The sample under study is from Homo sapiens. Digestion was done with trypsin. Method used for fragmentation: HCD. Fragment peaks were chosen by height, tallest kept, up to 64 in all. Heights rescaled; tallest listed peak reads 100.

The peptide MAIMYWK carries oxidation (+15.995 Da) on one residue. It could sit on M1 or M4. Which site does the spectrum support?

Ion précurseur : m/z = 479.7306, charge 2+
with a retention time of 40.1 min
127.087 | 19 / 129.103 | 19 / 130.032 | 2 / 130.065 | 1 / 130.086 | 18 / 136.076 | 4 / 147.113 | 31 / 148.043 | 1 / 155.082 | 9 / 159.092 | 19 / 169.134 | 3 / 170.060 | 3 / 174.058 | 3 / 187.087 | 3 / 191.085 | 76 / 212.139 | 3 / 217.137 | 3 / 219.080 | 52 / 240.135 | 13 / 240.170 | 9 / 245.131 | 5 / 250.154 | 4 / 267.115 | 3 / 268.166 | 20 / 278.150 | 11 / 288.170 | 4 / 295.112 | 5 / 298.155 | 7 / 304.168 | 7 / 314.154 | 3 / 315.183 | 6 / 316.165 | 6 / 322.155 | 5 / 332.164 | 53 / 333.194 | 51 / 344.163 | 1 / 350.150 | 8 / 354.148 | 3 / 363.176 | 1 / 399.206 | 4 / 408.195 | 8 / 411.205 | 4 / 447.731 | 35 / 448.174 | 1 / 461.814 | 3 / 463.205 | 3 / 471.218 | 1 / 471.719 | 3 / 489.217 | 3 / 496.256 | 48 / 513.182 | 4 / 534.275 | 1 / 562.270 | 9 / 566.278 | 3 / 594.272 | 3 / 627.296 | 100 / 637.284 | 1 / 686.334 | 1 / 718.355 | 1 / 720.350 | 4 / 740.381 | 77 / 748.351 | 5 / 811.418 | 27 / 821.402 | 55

A fit to b3 at 332.164, y4 at 627.296 and y5 at 740.381 is obtained with M1 and not with M4. The site turns out to be M1: M[Oxidation]AIMYWK.

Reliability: 0.99
Peak identities: y1-18 129.103, y1-17 130.086, immonium Y 136.076, y1 147.113, b2-64 155.082, immonium W 159.092, a2 191.085, internal IM-28 217.137, b2 219.080, internal IM 245.131, internal MY-28 267.115, b3-64 268.166, internal MY 295.112, a3 304.168, y4(2+) 314.154, y2-18 315.183, y2-17 316.165, internal YW-28 322.155, b3 332.164, y2 333.194, internal YW 350.150, b4-64 399.206, internal IMY 408.195, prec-64(2+) 447.731, b4 463.205, prec-17(2+) 471.218, y3 496.256, b5-64 562.270, internal IMYW 594.272, y4 627.296, y5 740.381, b6-64 748.351, y6 811.418